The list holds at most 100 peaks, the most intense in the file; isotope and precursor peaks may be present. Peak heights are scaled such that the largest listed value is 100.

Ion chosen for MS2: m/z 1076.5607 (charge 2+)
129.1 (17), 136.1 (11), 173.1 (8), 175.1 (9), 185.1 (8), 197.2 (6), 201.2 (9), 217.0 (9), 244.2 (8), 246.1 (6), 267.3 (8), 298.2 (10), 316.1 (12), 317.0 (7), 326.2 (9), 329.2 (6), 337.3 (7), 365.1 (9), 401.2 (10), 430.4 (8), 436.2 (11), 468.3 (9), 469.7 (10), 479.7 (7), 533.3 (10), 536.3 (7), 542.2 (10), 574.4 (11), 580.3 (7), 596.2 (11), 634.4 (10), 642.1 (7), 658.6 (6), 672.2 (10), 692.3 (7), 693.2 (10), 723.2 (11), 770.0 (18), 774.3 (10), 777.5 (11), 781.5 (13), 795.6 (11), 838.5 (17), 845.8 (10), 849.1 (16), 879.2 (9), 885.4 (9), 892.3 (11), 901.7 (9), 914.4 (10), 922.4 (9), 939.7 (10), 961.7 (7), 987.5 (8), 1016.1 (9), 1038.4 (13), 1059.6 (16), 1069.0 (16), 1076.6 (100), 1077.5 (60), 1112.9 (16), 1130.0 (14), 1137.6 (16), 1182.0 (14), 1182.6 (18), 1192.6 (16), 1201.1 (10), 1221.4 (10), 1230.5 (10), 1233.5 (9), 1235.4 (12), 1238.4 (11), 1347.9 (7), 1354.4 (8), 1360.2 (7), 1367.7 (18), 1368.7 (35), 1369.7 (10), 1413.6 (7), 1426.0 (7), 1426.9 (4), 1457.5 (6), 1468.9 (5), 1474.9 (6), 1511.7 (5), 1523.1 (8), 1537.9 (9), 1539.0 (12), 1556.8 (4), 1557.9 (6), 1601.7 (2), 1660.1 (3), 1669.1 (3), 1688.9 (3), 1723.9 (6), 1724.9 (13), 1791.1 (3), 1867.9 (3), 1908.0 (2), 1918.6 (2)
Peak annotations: 246.1 y2; 838.5 y6; 1038.4 y8; 1137.6 y9; 1367.7 y11; 1537.9 y13; 1723.9 y15; 201.2 b2; 316.1 b3; 672.2 b7; 1557.9 b15; 129.1 y1-H2O; 692.3 y5-H2O; 693.2 y5-NH3; 298.2 b3-H2O; 468.3 b5-H2O; 173.1 a2; 401.2 a4; 987.5 a10; 136.1 imm Y
Match: LSDIGEGITEVTVKDWYVK
Conf.: 99%
Other possibilities: n/a
Theoretical neutral mass: 2151.1100 Da
Error: -1.4 ppm
Explained intensity: 19%
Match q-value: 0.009
Observed mass: 2151.107 Da
Stretches of unproven order: L1-S2, G5-E6, T9-E10, T12-V13, K14-D15, W16-Y17, V18-K19

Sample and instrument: The sample comes from Xenopus laevis. The sample: material: egg extract; extract: biotinylated H3.3 N-terminal tail peptide pull-down, streptavidin beads. enzyme=trypsin. MS2 spectra: HCD, acquired on Orbitrap Fusion. MS2 resolution: low (0.5 m/z tolerance).